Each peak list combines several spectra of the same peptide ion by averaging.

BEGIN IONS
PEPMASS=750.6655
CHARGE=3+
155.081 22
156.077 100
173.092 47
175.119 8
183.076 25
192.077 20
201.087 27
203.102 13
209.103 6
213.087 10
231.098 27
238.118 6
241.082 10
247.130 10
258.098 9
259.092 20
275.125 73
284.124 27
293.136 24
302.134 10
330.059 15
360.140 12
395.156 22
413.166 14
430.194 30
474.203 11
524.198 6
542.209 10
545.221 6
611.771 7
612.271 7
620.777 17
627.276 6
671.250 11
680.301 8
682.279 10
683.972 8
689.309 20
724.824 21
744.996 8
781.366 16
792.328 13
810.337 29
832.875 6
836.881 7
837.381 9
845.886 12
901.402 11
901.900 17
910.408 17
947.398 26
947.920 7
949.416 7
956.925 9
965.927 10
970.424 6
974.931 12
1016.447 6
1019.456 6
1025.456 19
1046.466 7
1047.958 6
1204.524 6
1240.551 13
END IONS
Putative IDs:
* EATEEELAHGHVHGAHDHHH (confident)
Modified residues: none | Chemical formula: C94H132N34O32 | Calculated mass: 2248.9747 Da | Explained intensity: 84% | Backbone bonds with an ion: 16 of 19 | Protein's organism: Escherichia coli | Order not shown by the fragments: E1-A2, G10-H11, G14-A15
Ions assigned:
156.077  y1
275.125  y2-H2O
173.092  a2
430.194  y3
810.337  y7
201.087  b2
284.124  b3-H2O
231.098  internal-TE
947.398  y8
183.076  b2-H2O
293.136  y2
724.824  y13++
689.309  y12++
259.092  internal-EE
1025.456  y18++
910.408  y16++
901.900  b17-H2O++
620.777  y11++
781.366  y14++
413.166  b4-H2O
203.102  internal-TE-CO
1240.551  y11
792.328  y7-H2O
360.140  internal-TEE
845.886  y15++
974.931  y17++
474.203  y8++
671.250  b6-H2O
901.402  y16-H2O++
302.134  b3
682.279  y5
241.082  internal-EE-H2O
213.087  internal-TE-H2O
965.927  y17-H2O++
542.209  b5-H2O
837.381  y15-H2O++ M+1
744.996  p-NH3+++
683.972  y18+++
680.301  y12-H2O++
836.881  y15-H2O++
1046.466  y9
612.271  y11-H2O++ M+1
611.771  y11-H2O++
1016.447  y18-H2O++
970.424  b18-H2O++
545.221  y4
1204.524  b11
1047.958  b19++
209.103  internal-AH

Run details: The sample analysed here came from Escherichia coli. Peptide fragmentation: HCD.